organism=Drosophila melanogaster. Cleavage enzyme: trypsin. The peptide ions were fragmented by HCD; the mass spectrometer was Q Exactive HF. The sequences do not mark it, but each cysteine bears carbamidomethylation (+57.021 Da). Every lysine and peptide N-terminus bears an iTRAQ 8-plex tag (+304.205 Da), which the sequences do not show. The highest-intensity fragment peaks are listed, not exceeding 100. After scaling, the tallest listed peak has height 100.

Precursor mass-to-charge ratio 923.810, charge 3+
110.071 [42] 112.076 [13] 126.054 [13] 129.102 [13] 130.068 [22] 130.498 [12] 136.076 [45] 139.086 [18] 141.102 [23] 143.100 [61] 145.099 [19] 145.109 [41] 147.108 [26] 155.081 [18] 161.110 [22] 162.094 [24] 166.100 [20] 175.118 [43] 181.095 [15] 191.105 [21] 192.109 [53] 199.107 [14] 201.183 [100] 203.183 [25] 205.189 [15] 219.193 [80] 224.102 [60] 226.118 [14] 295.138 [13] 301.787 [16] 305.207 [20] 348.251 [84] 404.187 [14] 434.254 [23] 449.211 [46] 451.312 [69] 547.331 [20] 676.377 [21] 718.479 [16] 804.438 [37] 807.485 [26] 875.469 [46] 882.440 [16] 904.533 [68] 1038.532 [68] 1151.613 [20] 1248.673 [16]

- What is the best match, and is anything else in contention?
  EIEQAYIPAPGS(ph)PGAPPTSAK
Probability: 0.99
Other candidates: none close

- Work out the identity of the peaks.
  451.312 y1 | 807.485 y5 | 904.533 y6 | 434.254 b1 | 547.331 b2 | 676.377 b3 | 804.438 b4 | 875.469 b5 | 1038.532 b6 | 1151.613 b7 | 1248.673 b8 | 226.118 int APG | 136.076 Y immonium | 305.207 cleaved tag

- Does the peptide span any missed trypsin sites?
  Missed sites: 0.

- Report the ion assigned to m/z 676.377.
  Peak at m/z 676.377, assigned b3: the first 3 residues (EIE), charge 1+.

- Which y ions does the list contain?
  y1, y5 and y6.

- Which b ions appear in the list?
  b1, b2, b3, b4, b5, b6, b7 and b8.